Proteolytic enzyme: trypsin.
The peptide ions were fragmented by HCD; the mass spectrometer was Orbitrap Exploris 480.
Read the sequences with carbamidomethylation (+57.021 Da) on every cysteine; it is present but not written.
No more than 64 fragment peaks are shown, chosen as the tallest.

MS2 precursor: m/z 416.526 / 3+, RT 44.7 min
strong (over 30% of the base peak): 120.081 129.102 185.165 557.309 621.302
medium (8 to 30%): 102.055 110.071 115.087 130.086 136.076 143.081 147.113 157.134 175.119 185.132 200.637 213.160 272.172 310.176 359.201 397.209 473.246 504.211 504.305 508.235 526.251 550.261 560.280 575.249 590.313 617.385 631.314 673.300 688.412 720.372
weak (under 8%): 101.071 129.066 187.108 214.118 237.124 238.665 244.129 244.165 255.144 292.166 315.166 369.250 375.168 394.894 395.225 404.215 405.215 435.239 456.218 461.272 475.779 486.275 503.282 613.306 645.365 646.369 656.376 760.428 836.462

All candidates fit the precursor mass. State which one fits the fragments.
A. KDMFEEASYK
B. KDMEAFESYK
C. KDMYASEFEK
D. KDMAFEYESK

Choose B, KDMEAFESYK.

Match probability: 99%
What each peak is:
Imm-E	102.055
Imm-F	120.081
y1-H2O+	129.102
y1-NH3+	130.086
Imm-Y	136.076
y1+	147.113
b2+	244.129
y2-H2O+	292.166
y2+	310.176
b3+	375.168
y3+	397.209
b4+	504.211
y4-H2O+	508.235
y4+	526.251
b5+	575.249